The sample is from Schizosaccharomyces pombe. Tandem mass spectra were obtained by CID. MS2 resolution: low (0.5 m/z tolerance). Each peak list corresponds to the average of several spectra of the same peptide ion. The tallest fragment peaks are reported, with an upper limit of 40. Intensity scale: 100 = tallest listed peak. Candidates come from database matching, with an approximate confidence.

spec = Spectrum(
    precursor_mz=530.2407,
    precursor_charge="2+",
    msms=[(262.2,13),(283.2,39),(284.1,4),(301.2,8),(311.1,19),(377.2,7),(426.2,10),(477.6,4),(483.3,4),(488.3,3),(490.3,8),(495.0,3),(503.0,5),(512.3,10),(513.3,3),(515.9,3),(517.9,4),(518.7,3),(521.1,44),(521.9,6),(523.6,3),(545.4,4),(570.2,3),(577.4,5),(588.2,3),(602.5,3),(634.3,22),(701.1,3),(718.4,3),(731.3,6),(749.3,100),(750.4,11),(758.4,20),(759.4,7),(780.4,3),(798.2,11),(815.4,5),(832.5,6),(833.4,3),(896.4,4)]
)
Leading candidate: YFDGSIDSR, 0.99
Formula: C46H66N12O17
Bonds covered: 7 of 8
Protein: Poly(A) ribonuclease pop2 (caf1, O74856)
Order taken from the database: S8-R9
Explained peaks:
mz,ion
749.3,y7
521.1,prec-H2O²⁺
283.2,a2
634.3,y6
311.1,b2
262.2,y2
750.4,y7 isotope
426.2,b3
490.3,y4
377.2,y3
731.3,y7-H2O
577.4,y5
896.4,y8
483.3,b4
780.4,b7-H2O
570.2,b5